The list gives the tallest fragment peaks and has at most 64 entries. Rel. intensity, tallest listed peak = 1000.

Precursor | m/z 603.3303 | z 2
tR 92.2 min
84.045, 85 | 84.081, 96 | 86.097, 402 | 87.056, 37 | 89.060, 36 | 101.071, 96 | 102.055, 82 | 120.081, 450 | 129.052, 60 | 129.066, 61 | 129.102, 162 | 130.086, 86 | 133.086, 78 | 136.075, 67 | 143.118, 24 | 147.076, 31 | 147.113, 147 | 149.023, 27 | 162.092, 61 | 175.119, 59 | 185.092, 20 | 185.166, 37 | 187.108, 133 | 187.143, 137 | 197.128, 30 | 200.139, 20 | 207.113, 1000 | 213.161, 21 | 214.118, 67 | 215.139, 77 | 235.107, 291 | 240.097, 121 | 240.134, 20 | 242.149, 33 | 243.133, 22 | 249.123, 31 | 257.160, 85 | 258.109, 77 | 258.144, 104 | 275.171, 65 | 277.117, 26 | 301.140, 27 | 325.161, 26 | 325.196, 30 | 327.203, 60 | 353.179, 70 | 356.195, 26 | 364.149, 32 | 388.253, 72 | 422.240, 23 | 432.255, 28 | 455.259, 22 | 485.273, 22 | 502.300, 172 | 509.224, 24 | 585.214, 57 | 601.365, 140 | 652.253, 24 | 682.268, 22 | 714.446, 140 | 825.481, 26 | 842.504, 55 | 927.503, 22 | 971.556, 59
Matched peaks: 147.11: y1+; 275.17: y2+; 388.25: y3+; 502.30: y4+; 601.37: y5+; 714.45: y6+; 842.50: y7+; 971.56: y8+; 235.11: b2+; 364.15: b3+; 129.10: y1-H2O+; 130.09: y1-NH3+; 257.16: y2-H2O+; 258.14: y2-NH3+; 485.27: y4-NH3+; 825.48: y7-NH3+; 207.11: a2+; 185.17: int LV-CO; 213.16: int LV; 214.12: int VN; 240.10: int EQ-H2O; 242.15: int QL; 249.12: int FE-CO; 258.11: int EQ; 277.12: int FE; 327.20: int LVN; 356.20: int NLQ; 455.26: int QLVN; 84.05: immonium E-H2O; 84.08: immonium K-NH3; 86.10: immonium L/I; 87.06: immonium N; 101.07: immonium Q; 102.06: immonium E; 120.08: immonium F
Best candidate: SFEQLVNLQK
Probability correct: 99%
Modifications: none
Formula: C54H88N14O17
Monoisotopic mass: 1204.6452 Da
Precursor error: +0.7 ppm
Share of listed intensity explained: 77%
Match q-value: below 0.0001
Taxon: Homo sapiens
Precursor neutral mass: 1204.646 Da
Residues whose order the peaks leave open: S1-F2

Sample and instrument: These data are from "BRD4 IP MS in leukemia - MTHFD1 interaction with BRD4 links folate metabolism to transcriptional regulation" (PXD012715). The origin of the sample is Homo sapiens. Conditions of this sample: material: nuclear extract of leukemia cells; extract: BRD4 immunopurification, on-bead digest. Proteins were proteolysed with trypsin. Precursors were fragmented using HCD; instrument: Q Exactive.